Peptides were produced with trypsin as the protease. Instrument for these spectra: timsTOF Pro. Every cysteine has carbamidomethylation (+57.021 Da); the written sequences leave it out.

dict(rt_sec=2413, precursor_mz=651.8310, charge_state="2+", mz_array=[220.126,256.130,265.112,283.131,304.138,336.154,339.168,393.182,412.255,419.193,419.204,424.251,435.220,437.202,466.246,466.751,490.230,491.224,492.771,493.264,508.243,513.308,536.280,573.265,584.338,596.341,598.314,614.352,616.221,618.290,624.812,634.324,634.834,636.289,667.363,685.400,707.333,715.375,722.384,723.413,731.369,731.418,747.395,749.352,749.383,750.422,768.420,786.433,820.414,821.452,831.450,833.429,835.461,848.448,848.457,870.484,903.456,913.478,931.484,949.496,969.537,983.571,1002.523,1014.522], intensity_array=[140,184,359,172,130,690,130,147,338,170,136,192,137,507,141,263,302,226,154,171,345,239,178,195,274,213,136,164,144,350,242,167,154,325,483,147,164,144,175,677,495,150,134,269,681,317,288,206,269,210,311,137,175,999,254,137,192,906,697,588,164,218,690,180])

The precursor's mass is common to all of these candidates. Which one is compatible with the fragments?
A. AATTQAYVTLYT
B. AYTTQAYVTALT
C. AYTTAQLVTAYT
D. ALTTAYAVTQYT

C. For the b and y ions, the match counts are 2 for A, 4 for B, 9 for C and 1 for D.

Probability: 0.99
Peak labels: 283.131 is y2 +YT, 667.363 is y6, 336.154 is b3 +AYT, 437.202 is b4 +T, 508.243 is b5 +A, 636.289 is b6 +Q, 749.383 is b7 +L, 848.448 is b8 +V, 949.496 is b9 +T, 419.193 is b4-H2O, 490.230 is b5-H2O, 618.290 is b6-H2O, 731.369 is b7-H2O, 931.484 is b9-H2O, 1002.523 is b10-H2O, 412.255 is internal AQLV, 435.220 is internal VTAY